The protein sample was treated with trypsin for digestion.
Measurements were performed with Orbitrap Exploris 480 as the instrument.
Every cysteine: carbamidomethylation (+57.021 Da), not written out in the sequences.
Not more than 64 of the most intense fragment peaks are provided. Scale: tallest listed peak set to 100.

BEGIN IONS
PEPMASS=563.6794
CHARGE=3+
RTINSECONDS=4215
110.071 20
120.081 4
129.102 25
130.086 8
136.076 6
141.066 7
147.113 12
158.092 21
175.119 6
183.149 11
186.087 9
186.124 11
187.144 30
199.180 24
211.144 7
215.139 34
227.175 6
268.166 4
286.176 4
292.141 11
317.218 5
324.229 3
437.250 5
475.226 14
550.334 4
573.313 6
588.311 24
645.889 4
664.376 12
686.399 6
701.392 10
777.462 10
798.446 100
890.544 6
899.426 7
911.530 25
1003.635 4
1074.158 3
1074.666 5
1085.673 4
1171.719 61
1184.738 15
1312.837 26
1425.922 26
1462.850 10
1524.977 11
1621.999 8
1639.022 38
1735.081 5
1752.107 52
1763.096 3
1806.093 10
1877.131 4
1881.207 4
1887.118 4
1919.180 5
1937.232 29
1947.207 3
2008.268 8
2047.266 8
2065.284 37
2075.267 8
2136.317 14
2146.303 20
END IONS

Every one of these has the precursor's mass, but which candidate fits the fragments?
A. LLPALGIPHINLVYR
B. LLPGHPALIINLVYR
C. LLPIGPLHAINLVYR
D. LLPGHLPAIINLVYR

Candidate B.

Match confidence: 99%
What each peak is: 1171.719 y10, 199.180 a2, 158.092 y1-NH3, 110.071 Imm-H, 664.376 y5, 292.141 internal-PGH, 777.462 y6, 1462.850 y13, 686.399 b7, 890.544 y7, 573.313 internal-PGHPAL, 227.175 b2, 136.076 Imm-Y, 175.119 y1, 1074.666 y9, 437.250 y3, 268.166 internal-LPG, 1003.635 y8, 550.334 y4, 324.229 b3